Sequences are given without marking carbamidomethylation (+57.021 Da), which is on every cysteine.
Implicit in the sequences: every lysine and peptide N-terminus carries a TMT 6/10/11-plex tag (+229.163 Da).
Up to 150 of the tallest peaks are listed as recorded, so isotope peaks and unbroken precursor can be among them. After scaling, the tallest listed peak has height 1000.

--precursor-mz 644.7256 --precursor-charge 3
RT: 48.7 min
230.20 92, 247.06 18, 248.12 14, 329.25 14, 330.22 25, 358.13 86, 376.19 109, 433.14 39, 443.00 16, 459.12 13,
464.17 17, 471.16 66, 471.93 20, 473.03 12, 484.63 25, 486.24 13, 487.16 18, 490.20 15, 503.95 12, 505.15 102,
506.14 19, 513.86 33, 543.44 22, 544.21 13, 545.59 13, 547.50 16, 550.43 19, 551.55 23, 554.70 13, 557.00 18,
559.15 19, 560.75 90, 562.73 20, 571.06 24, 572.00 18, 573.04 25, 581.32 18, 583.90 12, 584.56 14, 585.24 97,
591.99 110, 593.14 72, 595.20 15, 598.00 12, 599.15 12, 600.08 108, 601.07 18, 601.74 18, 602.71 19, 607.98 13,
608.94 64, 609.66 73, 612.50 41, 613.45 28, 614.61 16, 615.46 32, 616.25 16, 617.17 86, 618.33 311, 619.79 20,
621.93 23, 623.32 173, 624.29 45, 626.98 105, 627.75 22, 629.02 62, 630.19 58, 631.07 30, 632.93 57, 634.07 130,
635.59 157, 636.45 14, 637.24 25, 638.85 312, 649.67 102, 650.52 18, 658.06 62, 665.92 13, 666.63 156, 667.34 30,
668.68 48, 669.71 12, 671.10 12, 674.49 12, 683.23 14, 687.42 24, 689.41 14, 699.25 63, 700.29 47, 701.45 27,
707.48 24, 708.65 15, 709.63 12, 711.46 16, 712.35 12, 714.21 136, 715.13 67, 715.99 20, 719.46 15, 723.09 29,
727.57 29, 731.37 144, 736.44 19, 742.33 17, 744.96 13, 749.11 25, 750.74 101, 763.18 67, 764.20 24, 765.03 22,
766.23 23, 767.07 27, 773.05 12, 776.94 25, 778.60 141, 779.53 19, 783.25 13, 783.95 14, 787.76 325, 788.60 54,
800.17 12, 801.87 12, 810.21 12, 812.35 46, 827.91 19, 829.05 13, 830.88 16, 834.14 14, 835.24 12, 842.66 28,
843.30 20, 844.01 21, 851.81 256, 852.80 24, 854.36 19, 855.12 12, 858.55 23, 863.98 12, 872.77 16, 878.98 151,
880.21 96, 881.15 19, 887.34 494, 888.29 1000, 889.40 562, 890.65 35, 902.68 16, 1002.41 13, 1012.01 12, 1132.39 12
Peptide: QLEVLKEEEK
Estimated confidence: 0.99
Chemical formula: C78[13C]12H153N16[15N]3O26 | Theoretical neutral mass: 1931.1548 Da | Error: +0.1 ppm | Share of listed intensity explained: 28% | Cleavages seen: 9 of 9 | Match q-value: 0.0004 | Taxon: Mus musculus
Peaks accounted for:
| m/z | ion |
|---|---|
| 358.13 | b1 or y1-H2O |
| 376.19 | y1 |
| 471.16 | b2 |
| 505.15 | y2 |
| 506.14 | y2 iso1 |
| 560.75 | y5(2+) |
| 585.24 | b6(2+) |
| 600.08 | b3 |
| 601.07 | b3 iso1 |
| 617.17 | y6(2+) or y3-NH3 |
| 634.07 | y3 |
| 638.85 | prec-H2O(3+) |
| 649.67 | b7(2+) |
| 666.63 | y7(2+) |
| 699.25 | b4 |
| 714.21 | b8(2+) |
| 731.37 | y8(2+) |
| 763.18 | y4 |
| 764.20 | y4 iso1 |
| 778.60 | b9(2+) or y9-H2O(2+) |
| 787.76 | y9(2+) |
| 812.35 | b5 |

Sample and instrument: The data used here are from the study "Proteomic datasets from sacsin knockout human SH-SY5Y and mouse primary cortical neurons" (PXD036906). The specimen is from Mus musculus. Enzyme used for proteolysis: trypsin. The technique used to fragment the peptides was CID. The fragment scans are low resolution (about ±0.5 m/z).